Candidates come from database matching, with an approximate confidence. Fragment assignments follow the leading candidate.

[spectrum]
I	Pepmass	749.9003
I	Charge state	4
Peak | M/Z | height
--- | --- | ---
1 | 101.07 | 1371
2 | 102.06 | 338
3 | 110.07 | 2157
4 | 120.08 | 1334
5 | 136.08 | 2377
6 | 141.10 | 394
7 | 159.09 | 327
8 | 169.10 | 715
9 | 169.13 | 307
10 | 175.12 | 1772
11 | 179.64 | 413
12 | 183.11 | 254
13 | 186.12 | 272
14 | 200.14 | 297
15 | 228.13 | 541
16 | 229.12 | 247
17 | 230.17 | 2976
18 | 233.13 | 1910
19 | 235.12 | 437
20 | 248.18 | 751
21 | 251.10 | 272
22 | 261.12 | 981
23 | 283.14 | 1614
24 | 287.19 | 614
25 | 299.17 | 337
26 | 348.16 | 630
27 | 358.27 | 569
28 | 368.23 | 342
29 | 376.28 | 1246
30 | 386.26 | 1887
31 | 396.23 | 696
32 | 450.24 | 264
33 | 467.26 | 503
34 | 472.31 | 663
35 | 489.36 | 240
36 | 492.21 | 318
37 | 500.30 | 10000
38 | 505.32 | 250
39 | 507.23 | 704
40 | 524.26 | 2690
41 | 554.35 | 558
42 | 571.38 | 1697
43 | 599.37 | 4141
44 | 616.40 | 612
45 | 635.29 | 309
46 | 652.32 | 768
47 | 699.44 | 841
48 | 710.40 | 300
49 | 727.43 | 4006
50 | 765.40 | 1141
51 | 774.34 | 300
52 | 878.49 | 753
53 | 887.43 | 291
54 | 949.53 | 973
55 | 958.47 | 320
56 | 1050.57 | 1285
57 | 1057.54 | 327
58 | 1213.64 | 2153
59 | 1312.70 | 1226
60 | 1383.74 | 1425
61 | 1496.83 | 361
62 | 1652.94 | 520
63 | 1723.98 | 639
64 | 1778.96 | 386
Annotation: 175.12 y1, 524.26 y4, 652.32 y5, 765.40 y6, 878.49 y7, 949.53 y8, 1050.57 y9, 1213.64 y10, 1312.70 y11, 1383.74 y12, 1496.83 y13, 1778.96 y16, 287.19 b1, 386.26 b2, 500.30 b3, 599.37 b4, 727.43 b5, 507.23 y4-NH3, 635.29 y5-NH3, 710.40 b5-NH3, 358.27 a2, 472.31 a3, 571.38 a4, 699.44 a5, 141.10 internal PA-CO, 169.10 internal PA, 200.14 internal VQ-CO, 228.13 internal VQ, 233.13 internal PY-CO, 235.12 internal PH, 251.10 internal YS, 261.12 internal PY, 283.14 internal PAN, 299.17 internal ANL, 348.16 internal PYS, 396.23 internal PANL, 467.26 internal PANLA, 492.21 internal PYSGS, 101.07 imm(Q), 110.07 imm(H), 136.08 imm(Y), 230.17 cleaved tag
Leading candidate: [TMT6plex]-GVNVQPYSGSPANLAVYTALLQPHDR (confidence 99%)
Formula: C131[13C]4H211N36[15N]O40 | Calculated mass: 2995.5719 Da | Precursor error: +0.1 ppm | Matched intensity: 85% | Cleavages seen: 17 of 25 | Protein match: Serine hydroxymethyltransferase, mitochondrial (SHMT2, P34897) | Species: Homo sapiens | Specificity: one end was not made by the enzyme | Order not shown by the fragments: P6-S10, P11-N13, P23-D25

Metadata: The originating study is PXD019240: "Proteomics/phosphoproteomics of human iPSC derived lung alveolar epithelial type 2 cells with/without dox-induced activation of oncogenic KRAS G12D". Sample source (organism): Homo sapiens. Recorded for this sample: strain: iPSC line with NKX2-1 GFP and SFTPC tdTomato reporters; material: iPSC-derived alveolar epithelial type 2 cells; genotype: doxycycline-inducible KRAS G12D in AAVS1; extract: whole proteome; tmt mix: doxycycline vs vehicle. Enzyme: trypsin. Mass spectrometer used: Q Exactive HF-X. Processing: isotope clusters collapsed and converted to charge 1; other peaks left as measured.